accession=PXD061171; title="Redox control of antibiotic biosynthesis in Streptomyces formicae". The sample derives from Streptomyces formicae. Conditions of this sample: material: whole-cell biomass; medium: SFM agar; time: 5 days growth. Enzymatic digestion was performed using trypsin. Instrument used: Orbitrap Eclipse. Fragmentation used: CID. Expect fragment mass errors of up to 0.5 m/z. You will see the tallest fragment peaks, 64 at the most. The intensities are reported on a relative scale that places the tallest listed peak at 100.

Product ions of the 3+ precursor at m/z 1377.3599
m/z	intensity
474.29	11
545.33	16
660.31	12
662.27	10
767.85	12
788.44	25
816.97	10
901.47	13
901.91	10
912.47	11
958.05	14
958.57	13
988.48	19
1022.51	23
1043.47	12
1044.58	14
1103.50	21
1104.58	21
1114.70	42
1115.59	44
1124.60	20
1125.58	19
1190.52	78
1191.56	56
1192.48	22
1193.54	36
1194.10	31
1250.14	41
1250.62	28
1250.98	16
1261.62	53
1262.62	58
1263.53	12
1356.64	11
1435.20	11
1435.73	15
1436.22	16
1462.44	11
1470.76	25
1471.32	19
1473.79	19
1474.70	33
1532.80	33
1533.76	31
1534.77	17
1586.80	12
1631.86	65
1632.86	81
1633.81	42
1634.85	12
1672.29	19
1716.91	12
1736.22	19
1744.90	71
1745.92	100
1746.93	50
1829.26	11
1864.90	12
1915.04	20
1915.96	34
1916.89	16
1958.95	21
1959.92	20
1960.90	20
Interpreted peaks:
474.29: y4
545.33: y5
660.31: y6
788.44: y8
988.48: y10
1103.50: y11
1190.52: y12
1261.62: y13
1473.79: y15
1586.80: y16
1958.95: y20
1193.54: y25++
662.27: b4
1044.58: b8
1115.59: b9
1632.86: b14
816.97: b14++
1745.92: b15
1915.96: b17
958.57: b17++
1435.73: b27++
1470.76: b28++
1672.29: b32++
1736.22: b34++
1829.26: b36++
1864.90: b37++
1356.64: y14-H2O
1191.56: y12 13C
1633.81: b14 13C
1746.93: b15 13C
1916.89: b17 13C
1959.92: y20 13C
Candidate sequences: {"[TMTpro]-ADGNPVN[Deamidated]AASM[Oxidation]LAVLGLGAQGGEEIVLASDAEGADAALDR": "50%", "[TMTpro]-ADGNPVNAASM[Oxidation]LAVLGLGAQ[Deamidated]GGEEIVLASDAEGADAALDR": "20%", "[TMTpro]-ADGN[Deamidated]PVNAASM[Oxidation]LAVLGLGAQGGEEIVLASDAEGADAALDR": "10%", "anything else": "20%"}
Positional isomers that this scan does not fully resolve.